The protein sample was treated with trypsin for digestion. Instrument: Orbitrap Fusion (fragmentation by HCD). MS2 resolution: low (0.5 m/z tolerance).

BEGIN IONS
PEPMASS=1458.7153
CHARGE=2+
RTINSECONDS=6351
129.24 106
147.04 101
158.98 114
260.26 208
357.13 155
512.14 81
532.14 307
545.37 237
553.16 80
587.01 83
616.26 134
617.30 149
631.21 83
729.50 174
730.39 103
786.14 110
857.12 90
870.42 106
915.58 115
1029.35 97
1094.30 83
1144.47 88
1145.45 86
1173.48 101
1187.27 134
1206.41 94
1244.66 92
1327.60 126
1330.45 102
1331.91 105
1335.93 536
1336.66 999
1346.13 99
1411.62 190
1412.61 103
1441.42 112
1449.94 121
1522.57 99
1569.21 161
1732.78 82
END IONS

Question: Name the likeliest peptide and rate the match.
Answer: MDPTRGQSAAEWLQTAEEADIAWVLK
Reliability: 99%
Alternatives: nothing close

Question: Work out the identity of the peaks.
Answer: 1335.93 = y24++, 545.37 = y4+, 260.26 = y2+, 729.50 = y6+, 616.26 = y5+, 1327.60 = y12-H2O+, 1449.94 = p-H2O++, 915.58 = y8+, 158.98 = imm(W), 786.14 = b7+, 730.39 = y6+ 13C, 1330.45 = b12+, 147.04 = y1+, 1173.48 = y10+, 1244.66 = y11+, 1144.47 = b11+

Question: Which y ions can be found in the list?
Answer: y1, y2, y4, y5, y6, y8, y10, y11 and y24.